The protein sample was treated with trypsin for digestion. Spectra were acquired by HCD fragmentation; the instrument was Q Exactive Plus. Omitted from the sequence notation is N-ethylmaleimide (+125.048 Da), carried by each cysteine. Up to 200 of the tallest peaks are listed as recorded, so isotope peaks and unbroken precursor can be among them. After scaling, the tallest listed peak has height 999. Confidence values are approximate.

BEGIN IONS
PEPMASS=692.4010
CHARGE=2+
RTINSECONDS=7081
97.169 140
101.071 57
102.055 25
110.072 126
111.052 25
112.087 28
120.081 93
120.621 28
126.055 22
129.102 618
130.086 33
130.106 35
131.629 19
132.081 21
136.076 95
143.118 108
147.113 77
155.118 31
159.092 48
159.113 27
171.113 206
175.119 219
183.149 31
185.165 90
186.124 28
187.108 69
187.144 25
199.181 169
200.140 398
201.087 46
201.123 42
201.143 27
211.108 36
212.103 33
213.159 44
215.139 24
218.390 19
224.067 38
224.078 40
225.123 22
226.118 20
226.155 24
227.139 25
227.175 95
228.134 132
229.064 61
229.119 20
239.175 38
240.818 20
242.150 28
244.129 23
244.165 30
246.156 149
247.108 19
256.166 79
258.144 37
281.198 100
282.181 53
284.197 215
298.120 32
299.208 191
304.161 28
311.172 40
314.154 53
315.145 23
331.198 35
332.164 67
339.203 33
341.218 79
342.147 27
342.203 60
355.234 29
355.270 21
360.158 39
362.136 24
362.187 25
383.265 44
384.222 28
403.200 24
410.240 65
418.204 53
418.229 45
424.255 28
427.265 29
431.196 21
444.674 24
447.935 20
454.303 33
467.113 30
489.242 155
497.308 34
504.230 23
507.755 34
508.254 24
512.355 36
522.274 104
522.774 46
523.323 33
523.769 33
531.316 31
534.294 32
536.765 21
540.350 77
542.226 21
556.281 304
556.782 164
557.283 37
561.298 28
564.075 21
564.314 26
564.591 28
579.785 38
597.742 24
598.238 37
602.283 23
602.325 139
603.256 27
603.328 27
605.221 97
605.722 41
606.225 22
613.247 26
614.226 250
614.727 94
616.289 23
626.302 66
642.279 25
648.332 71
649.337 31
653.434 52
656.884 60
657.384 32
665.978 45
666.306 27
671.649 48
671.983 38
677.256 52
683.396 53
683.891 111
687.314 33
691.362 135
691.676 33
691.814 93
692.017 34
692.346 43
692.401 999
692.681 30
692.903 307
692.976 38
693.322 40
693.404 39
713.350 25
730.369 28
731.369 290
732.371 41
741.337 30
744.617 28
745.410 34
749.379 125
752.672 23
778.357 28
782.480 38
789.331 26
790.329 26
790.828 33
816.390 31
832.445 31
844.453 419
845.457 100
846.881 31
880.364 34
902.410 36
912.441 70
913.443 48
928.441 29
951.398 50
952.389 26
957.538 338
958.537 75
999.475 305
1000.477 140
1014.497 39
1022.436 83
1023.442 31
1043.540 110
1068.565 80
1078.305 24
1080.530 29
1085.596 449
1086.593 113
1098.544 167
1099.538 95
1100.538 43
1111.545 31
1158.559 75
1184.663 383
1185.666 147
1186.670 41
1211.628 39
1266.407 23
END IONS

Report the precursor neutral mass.
M = (m/z − 1.00728) × 2 = 1382.787 Da.

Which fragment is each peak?
101.071 imm. Q
102.055 imm. E
112.087 imm. R-17
175.119 y1
200.140 b2
201.143 b2+i
281.198 b3-18
282.181 b3-17
299.208 b3
304.161 y2
341.218 int(VQL)
355.234 int(QLL)
410.240 b4-17
418.204 y3
427.265 b4
454.303 int(VQLL)
489.242 y4
512.355 a5
523.323 b5-17
534.294 y9-18^2
540.350 b5
602.325 y5
603.328 y5+i
653.434 b6
656.884 y11^2
657.384 y11^2+i
683.396 precursor-18^2
683.891 precursor-17^2
692.401 precursor^2
692.903 precursor^2+i
693.404 precursor^2+2i
731.369 y6
732.371 y6+i
782.480 b7
844.453 y7
845.457 y7+i
957.538 y8
958.537 y8+i
1068.565 y9-17
1085.596 y9
1086.593 y9+i
1184.663 y10
1185.666 y10+i
1186.670 y10+2i

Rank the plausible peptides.
1. AKVQLLELANER (0.99)

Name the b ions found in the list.
b2, b3, b4, b5, b6 and b7.

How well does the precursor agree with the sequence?
The expected m/z is 692.4014, making the error -0.5 ppm.

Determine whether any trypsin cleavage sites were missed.
Count: 1. Location: after K2.